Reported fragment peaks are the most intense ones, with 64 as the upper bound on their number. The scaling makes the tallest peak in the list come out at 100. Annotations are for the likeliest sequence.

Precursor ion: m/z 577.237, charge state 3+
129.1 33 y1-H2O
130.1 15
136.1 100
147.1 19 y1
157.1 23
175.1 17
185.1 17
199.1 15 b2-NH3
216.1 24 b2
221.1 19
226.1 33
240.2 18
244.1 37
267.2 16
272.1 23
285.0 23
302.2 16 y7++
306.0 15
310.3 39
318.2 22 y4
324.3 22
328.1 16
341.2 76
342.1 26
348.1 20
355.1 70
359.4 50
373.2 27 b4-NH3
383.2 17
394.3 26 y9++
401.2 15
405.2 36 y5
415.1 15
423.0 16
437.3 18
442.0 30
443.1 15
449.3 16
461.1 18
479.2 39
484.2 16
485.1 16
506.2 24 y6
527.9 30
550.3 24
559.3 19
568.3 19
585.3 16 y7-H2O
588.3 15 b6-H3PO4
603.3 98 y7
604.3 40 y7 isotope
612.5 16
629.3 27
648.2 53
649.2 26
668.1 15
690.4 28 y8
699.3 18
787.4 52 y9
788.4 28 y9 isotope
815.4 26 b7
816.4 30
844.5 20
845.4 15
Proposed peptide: SQSSDT[Phospho]EQPSPTSGGGK
Match confidence: tentative, 45%
Other possibilities: SQS[Phospho]SDTEQPSPTSGGGK (speculative, 30%); SQSS[Phospho]DTEQPSPTSGGGK (speculative, 20%)
Precursor neutral mass: 1728.689 Da

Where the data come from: Organism: Mus musculus. Mass spectrometer: Orbitrap Fusion Lumos. The fragment scans are low resolution (about ±0.5 m/z).